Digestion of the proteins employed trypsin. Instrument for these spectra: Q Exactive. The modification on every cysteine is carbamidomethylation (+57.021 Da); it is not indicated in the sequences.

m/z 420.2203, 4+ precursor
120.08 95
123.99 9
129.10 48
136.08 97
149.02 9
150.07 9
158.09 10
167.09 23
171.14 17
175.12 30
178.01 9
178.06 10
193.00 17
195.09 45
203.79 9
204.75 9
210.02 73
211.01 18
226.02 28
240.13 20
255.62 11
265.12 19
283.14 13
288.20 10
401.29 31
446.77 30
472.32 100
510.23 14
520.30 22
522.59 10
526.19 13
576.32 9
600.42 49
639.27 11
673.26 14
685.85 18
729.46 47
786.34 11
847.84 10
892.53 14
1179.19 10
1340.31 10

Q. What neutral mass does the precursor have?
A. 1676.852 Da [(m/z − 1.00728) × 4].

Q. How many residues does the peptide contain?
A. It has 14 residues.

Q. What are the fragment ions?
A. y1 +R = 175.12 | y2 +L = 288.20 | y3 +L = 401.29 | y4 +A = 472.32 | y5 +K = 600.42 | y6 +E = 729.46 | y7 +Y = 892.53 | y7++ = 446.77 | y8++ +F = 520.30 | y11++ +SDE = 685.85 | b5 = 510.23 | b5++ = 255.62 | b6 +E = 639.27 | b7 +F = 786.34 | y1-NH3 = 158.09 | y9-NH3++ = 576.32 | internal GH-CO = 167.09 | internal GH = 195.09 | F immonium = 120.08 | Y immonium = 136.08

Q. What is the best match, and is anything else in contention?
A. LGHSDEFYEKALLR
Match confidence: 99%

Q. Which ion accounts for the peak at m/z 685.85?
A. The peak at m/z 685.85 is the ion y11++, which here means the last 11 residues (SDEFYEKALLR), charge 2+.

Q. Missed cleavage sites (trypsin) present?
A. 1 found, after K10.

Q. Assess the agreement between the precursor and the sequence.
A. Error -0.1 ppm vs. calculated m/z 420.2203.